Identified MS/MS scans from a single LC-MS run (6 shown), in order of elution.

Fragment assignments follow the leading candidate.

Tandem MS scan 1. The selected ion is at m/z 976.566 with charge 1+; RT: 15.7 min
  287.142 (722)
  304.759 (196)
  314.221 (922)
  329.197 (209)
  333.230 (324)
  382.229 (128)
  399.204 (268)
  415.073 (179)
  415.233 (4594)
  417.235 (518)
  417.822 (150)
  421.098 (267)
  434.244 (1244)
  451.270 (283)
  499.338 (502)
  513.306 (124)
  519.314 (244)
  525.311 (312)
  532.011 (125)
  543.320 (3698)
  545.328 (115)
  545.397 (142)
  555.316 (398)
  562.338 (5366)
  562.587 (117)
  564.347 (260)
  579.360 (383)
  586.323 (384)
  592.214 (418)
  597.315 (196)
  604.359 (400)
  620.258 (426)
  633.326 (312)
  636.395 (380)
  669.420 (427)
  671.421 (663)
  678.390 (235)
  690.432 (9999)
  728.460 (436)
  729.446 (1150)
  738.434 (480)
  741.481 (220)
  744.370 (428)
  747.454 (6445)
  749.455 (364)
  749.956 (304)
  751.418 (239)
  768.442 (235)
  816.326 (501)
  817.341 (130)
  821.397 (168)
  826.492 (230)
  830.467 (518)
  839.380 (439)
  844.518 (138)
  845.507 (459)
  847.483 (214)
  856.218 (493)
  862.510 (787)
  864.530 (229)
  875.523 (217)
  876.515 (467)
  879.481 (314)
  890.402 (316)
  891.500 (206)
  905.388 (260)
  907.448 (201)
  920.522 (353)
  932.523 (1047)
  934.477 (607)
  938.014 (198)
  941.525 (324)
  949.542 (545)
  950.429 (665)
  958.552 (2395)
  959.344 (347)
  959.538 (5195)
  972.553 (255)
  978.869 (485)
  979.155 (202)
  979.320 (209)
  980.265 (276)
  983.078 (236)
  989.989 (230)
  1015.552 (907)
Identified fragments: 287.142 y3, 415.233 y4, 543.320 y5, 671.421 y6, 728.460 y7, 875.523 y8, 434.244 b4, 562.338 b5, 690.432 b6, 747.454 b7, 844.518 b8, 545.328 b5-NH3, 729.446 b7-H2O, 826.492 b8-H2O, 958.552 prec-H2O, 959.538 prec-NH3, 314.221 GKK internal
Sequences that fit:
#1 TFGKKKGPN [firm]
PTMs: none
Matched intensity: 65%
Species: Homo sapiens
Precursor neutral mass: 975.559 Da
Residues whose order the peaks leave open: none

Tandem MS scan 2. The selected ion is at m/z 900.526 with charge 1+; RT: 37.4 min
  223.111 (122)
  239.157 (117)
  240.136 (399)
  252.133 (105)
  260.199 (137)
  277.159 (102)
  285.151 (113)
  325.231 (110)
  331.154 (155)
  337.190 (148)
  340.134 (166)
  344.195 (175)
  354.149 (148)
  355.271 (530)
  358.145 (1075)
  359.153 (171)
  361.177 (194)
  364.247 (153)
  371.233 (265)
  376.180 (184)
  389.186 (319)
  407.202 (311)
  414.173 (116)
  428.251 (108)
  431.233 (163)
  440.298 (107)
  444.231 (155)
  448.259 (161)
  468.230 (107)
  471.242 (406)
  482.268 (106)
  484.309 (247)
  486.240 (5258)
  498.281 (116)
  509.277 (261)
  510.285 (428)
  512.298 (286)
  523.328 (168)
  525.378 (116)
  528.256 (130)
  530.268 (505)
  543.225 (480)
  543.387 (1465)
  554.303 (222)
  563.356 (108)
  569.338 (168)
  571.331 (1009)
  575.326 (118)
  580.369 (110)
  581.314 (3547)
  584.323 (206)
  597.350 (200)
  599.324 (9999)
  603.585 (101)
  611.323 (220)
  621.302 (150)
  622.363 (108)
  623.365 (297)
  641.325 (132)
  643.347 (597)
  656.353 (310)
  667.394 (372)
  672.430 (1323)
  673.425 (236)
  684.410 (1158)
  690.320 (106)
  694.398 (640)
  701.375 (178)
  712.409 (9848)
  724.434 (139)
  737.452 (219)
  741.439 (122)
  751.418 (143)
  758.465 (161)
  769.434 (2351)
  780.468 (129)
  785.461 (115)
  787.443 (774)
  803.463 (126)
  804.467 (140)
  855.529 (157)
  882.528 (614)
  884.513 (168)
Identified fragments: 543.387 y5, 672.430 y6, 803.463 y7, 358.145 b3, 486.240 b4, 599.324 b5, 712.409 b6, 769.434 b7, 785.461 y7-H2O, 468.230 b4-H2O, 581.314 b5-H2O, 694.398 b6-H2O, 751.418 b7-H2O, 571.331 a5, 684.410 a6, 741.439 a7, 355.271 KLL internal, 371.233 EKL internal, 389.186 MEK internal, 484.309 EKLL internal, 359.153 b3 isotope, 673.425 y6 isotope
Sequences that fit:
#1 PMEKLLGL [firm]
PTMs: none
Matched intensity: 76%
Species: Homo sapiens
Precursor neutral mass: 899.519 Da
Residues whose order the peaks leave open: none

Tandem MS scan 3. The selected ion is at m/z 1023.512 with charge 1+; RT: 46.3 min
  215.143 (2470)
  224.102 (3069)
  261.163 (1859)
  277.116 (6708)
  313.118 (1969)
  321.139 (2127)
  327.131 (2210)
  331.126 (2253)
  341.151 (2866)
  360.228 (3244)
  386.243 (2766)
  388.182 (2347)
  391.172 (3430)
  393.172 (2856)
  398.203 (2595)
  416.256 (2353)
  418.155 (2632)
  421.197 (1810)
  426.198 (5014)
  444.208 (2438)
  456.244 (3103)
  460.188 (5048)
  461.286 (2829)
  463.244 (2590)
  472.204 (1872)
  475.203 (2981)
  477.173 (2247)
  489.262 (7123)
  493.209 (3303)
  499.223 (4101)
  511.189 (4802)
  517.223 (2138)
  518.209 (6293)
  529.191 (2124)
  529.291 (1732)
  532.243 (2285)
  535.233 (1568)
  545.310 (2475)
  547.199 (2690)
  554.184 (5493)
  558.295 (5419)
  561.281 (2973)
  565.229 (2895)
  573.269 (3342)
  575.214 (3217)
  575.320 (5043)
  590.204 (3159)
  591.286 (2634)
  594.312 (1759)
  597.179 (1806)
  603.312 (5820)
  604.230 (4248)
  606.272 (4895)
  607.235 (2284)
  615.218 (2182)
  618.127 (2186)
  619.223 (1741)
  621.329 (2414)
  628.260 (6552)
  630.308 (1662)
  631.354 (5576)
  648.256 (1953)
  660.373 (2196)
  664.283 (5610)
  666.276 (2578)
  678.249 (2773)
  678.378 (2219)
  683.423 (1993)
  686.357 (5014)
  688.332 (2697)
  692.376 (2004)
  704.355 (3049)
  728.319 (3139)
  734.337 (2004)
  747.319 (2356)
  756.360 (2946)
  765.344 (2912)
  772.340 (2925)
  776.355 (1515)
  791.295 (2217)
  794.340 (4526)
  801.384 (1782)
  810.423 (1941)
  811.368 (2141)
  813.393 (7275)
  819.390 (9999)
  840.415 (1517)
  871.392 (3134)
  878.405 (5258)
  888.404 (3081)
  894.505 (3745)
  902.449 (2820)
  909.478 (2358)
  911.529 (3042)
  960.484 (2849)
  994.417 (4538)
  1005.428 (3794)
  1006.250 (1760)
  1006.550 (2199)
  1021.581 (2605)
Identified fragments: 421.197 y4, 535.233 y5, 664.283 y6, 811.368 y7, 360.228 b3, 489.262 b4, 603.312 b5, 704.355 b6, 819.390 b7, 517.223 y5-H2O, 518.209 y5-NH3, 794.340 y7-NH3, 686.357 b6-H2O, 801.384 b7-H2O, 888.404 b8-H2O, 575.320 a5
Sequences that fit:
#1 VLFENTDSV [firm]
PTMs: none
Matched intensity: 21%
Species: Homo sapiens
Precursor neutral mass: 1022.505 Da
Residues whose order the peaks leave open: V1-L2, S8-V9

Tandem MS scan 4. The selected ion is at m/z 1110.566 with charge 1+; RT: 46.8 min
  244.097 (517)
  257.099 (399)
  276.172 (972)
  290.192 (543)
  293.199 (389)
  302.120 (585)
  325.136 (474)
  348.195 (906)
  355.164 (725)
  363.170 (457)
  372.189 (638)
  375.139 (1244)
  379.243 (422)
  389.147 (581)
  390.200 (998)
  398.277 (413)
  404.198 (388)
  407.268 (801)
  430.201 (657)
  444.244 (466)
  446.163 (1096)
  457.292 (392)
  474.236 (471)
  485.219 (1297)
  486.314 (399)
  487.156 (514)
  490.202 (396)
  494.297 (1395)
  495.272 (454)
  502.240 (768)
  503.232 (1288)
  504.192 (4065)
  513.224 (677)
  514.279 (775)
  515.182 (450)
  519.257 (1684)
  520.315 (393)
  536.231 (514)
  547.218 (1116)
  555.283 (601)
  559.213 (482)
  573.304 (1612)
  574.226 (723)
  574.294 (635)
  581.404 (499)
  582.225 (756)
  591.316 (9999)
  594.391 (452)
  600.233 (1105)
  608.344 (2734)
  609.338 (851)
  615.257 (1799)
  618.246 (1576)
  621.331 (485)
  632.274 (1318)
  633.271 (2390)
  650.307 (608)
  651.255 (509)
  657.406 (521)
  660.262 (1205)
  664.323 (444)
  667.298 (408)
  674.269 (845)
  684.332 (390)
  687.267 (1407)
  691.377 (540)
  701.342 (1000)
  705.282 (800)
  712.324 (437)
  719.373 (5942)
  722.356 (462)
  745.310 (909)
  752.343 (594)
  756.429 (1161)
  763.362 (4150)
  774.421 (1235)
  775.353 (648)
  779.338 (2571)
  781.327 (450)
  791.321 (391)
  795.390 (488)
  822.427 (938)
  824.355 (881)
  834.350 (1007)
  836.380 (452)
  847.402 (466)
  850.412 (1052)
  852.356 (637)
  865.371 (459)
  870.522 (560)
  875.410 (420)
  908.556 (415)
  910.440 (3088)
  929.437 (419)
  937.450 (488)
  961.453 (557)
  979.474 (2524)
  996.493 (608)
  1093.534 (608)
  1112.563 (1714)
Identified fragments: 763.362 y6, 910.440 y7, 348.195 b3, 591.316 b5, 719.373 b6, 850.412 b7, 979.474 b8, 502.240 y4-H2O, 503.232 y4-NH3, 618.246 y5-NH3, 573.304 b5-H2O, 574.294 b5-NH3, 961.453 b8-H2O, 691.377 a6, 822.427 a7, 1093.534 prec-NH3, 372.189 KDQ internal, 375.139 DQM internal, 389.147 QME internal, 519.257 FKDQ internal
Sequences that fit:
#1 SLFKDQMEL [firm]
PTMs: none
Matched intensity: 39%
Species: Homo sapiens
Precursor neutral mass: 1109.559 Da
Residues whose order the peaks leave open: S1-L2, K4-D5
Probable co-eluting peptide: ATGSWDSFLK, charge 1, m/z 1111.56; its peaks: 407.268 y3, 494.297 y4, 705.282 b7, 852.356 b8

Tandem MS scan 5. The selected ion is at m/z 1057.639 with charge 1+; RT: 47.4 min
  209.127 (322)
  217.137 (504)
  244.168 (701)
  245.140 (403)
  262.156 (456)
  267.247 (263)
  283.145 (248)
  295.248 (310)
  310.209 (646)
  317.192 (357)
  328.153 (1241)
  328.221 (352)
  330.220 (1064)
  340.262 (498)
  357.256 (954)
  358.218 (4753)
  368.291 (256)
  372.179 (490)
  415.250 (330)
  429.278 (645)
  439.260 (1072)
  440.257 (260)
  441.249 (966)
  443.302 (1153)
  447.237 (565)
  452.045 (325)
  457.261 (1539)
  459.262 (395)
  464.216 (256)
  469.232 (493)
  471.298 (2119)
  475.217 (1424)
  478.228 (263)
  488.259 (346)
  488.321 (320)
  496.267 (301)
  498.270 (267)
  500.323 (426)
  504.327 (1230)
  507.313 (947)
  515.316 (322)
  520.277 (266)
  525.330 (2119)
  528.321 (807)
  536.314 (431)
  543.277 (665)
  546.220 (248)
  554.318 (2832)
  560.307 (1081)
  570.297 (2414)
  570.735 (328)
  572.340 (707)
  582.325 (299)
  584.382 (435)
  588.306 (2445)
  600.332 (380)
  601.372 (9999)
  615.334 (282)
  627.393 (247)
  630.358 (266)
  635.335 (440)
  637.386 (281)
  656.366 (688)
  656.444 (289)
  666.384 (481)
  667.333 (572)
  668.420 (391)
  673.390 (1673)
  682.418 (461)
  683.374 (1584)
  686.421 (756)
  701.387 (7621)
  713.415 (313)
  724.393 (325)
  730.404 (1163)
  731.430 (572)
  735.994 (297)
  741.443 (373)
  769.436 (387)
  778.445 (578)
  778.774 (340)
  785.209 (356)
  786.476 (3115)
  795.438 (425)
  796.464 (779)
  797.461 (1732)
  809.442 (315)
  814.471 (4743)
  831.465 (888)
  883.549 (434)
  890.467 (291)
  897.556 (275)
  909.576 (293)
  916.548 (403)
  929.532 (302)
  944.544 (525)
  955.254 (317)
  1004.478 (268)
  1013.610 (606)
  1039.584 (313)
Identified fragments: 244.168 y2, 357.256 y3, 504.327 y4, 601.372 y5, 730.404 y6, 831.465 y7, 944.544 y8, 328.221 b3, 457.261 b4, 554.318 b5, 701.387 b6, 814.471 b7, 439.260 b4-H2O, 536.314 b5-H2O, 683.374 b6-H2O, 796.464 b7-H2O, 673.390 a6, 786.476 a7, 1039.584 prec-H2O, 328.153 TEP internal, 358.218 PFL internal, 475.217 TEPF internal, 440.257 b4-H2O isotope
Sequences that fit:
#1 LITEPFLPK [firm]
PTMs: none
Matched intensity: 53%
Species: Homo sapiens
Precursor neutral mass: 1056.632 Da
Residues whose order the peaks leave open: P8-K9

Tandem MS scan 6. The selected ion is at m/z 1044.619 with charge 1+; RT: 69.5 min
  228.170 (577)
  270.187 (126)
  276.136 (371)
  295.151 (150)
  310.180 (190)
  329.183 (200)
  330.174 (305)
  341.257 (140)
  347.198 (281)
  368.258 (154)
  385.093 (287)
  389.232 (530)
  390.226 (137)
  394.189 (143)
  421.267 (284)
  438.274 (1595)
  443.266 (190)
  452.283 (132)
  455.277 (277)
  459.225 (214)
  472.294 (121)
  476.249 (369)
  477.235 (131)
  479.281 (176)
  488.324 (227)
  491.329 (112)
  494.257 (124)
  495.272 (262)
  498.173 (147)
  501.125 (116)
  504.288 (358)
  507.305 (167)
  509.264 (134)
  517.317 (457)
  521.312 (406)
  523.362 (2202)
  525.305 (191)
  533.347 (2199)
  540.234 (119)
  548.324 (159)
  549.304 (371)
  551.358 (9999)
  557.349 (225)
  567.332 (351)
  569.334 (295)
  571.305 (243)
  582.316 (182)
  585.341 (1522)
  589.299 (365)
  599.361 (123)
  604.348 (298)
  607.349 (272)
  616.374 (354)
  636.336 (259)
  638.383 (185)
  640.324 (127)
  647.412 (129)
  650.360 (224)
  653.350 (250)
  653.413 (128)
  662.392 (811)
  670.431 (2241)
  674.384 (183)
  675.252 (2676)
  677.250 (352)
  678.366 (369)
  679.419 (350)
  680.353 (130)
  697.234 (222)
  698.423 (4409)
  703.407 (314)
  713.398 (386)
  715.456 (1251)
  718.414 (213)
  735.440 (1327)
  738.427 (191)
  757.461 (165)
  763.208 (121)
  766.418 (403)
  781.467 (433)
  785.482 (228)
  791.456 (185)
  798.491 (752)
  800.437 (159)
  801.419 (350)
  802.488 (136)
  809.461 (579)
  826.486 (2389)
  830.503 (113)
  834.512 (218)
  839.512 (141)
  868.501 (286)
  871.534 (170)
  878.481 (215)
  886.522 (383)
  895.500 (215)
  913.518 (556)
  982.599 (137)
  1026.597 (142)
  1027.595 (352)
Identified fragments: 347.198 y3, 494.257 y4, 607.349 y5, 735.440 y6, 834.512 y7, 310.180 b3, 438.274 b4, 551.358 b5, 698.423 b6, 826.486 b7, 913.518 b8, 329.183 y3-H2O, 476.249 y4-H2O, 477.235 y4-NH3, 718.414 y6-NH3, 533.347 b5-H2O, 809.461 b7-NH3, 895.500 b8-H2O, 523.362 a5, 670.431 a6, 798.491 a7, 1026.597 prec-H2O, 1027.595 prec-NH3, 228.170 VK internal, 276.136 FQ internal, 341.257 VKI internal, 488.324 VKIF internal, 517.317 KIFQ internal
Sequences that fit:
#1 [-17.0265]-QVVKIFQSI [firm]
PTMs: cyclisation to pyroglutamate on the N-terminus
Matched intensity: 60%
Species: Homo sapiens
Precursor neutral mass: 1043.612 Da
Residues whose order the peaks leave open: Q1-V2

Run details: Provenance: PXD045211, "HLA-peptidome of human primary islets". The origin of the sample is Homo sapiens. Recorded for this sample: material: pancreatic islets; clinical group: non-diabetic donor; treatment: none (untreated); extract: HLA class I-bound peptides (W6/32 immunoprecipitation). Digestion protocol: none (no protease). The experiment used timsTOF SCP as its mass spectrometer.